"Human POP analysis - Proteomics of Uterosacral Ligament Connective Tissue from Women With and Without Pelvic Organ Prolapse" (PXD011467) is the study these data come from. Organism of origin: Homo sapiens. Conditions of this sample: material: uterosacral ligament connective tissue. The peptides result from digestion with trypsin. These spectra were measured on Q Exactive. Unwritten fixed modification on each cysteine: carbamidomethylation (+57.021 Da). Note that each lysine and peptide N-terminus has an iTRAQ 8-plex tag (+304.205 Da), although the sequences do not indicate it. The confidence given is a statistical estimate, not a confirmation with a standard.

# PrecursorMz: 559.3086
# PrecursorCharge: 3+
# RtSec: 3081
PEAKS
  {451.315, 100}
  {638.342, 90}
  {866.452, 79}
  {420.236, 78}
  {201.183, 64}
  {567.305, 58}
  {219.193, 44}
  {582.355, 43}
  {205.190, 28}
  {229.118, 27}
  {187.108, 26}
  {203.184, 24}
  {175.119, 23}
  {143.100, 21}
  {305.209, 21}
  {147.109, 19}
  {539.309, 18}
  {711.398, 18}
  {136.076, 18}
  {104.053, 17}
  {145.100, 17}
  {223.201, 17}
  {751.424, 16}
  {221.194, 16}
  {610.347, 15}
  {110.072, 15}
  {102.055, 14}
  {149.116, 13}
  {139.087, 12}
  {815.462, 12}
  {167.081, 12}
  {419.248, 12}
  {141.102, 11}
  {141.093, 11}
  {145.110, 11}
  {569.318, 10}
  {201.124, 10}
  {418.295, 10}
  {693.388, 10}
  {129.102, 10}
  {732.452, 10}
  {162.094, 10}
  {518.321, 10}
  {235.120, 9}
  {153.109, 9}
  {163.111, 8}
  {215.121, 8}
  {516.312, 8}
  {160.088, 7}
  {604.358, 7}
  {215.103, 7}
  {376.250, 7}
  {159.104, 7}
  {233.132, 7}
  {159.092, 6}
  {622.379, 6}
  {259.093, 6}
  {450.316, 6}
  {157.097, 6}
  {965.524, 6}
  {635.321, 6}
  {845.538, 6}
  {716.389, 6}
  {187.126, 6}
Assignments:
| m/z | ion |
|---|---|
| 102.06 | Imm-E |
| 104.05 | Imm-M |
| 187.11 | int. DV-CO |
| 201.12 | int. LD-CO |
| 215.10 | int. DV |
| 229.12 | int. LD |
| 305.21 | whole tag |
| 420.24 | b1 |
| 451.32 | y1 |
| 539.31 | a2 |
| 567.31 | b2 |
| 582.36 | y2 |
| 610.35 | a3 |
| 638.34 | b3 |
| 693.39 | y3-H2O |
| 711.40 | y3 |
| 751.42 | b4 |
| 866.45 | b5 |
| 965.52 | b6 |
Candidate peptides:
#1 DFALDVEMK | 99%
Molecular formula: C61[13C]14H122N16[15N]2O22S | Monoisotopic mass: 1674.9112 Da | Error: -4.3 ppm | Protein match: Fibulin-2 (FBLN2, P98095) | Position in protein: 1153-1161 | Neutral mass: 1674.904 Da | Order not shown by the fragments: none